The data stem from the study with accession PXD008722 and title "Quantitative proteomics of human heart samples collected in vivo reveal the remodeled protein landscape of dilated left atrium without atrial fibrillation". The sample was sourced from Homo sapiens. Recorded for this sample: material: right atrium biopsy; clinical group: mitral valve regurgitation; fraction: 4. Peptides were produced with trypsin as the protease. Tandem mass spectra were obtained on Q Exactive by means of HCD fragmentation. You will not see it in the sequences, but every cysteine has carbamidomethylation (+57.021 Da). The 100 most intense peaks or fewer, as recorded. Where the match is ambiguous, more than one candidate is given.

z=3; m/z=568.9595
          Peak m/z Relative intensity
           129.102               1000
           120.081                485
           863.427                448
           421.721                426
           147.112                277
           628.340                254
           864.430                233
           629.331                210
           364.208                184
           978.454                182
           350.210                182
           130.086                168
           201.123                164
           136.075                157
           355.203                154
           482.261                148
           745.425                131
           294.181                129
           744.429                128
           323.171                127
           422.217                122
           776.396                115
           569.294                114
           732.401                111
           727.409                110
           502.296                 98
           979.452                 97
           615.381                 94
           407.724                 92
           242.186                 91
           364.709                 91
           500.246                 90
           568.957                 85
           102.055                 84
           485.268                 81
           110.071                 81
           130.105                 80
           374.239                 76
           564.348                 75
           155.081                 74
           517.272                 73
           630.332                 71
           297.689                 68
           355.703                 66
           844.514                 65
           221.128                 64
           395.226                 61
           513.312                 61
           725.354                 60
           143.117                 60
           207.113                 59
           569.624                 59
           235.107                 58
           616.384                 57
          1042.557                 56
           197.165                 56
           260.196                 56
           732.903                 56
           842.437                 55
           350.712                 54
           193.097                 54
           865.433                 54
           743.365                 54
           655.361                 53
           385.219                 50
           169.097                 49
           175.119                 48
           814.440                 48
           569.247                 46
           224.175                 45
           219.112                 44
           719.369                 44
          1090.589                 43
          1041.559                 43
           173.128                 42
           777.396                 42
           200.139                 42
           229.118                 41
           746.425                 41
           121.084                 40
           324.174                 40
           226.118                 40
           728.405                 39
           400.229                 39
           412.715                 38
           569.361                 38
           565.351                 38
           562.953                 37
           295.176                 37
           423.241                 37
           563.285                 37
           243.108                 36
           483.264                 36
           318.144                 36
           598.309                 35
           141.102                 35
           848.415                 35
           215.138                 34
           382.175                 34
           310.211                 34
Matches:
#1 DLRDKVN(deam)SFFSTFK | 99%
PTMs: deamidation on N7 | Chemical formula: C78H117N19O24 | Precursor error: +2.8 ppm | Share of listed intensity explained: 63% | Bonds covered: 12 of 13 | Neutral mass: 1703.857 Da
Identified fragments: F immonium (120.081) | F immonium isotope (121.084) | y1-H2O (129.102) | y1-NH3 (130.086) | y1-H2O isotope (130.105) | y1 (147.112) | a2 (201.123) | int SF-CO (207.113) | b2 (229.118) | int SF (235.107) | y2 (294.181) | b6-H2O²⁺ (355.203) | b6-H2O²⁺ isotope (355.703) | b6²⁺ (364.208) | b6²⁺ isotope (364.709) | int SFF (382.175) | b3 (385.219) | y3 (395.226) | int RDK (400.229) | b7-H2O²⁺ (412.715) | b7²⁺ (421.721) | y4 (482.261) | y4 isotope (483.264) | b4 (500.246) | int LRDK (513.312) | prec-H2O³⁺ (562.953) | prec-H2O³⁺ isotope (563.285) | prec³⁺ (568.957) | prec³⁺ isotope (569.294) | prec³⁺ 2nd isotope (569.624) | b5 (628.340) | y5 (629.331) | y5 isotope (630.332) | b6 (727.409) | y6 (776.396) | y6 isotope (777.396) | a7 (814.440) | b7 (842.437) | y7 (863.427) | y7 isotope (864.430) | y7 2nd isotope (865.433) | y8 (978.454) | y8 isotope (979.452)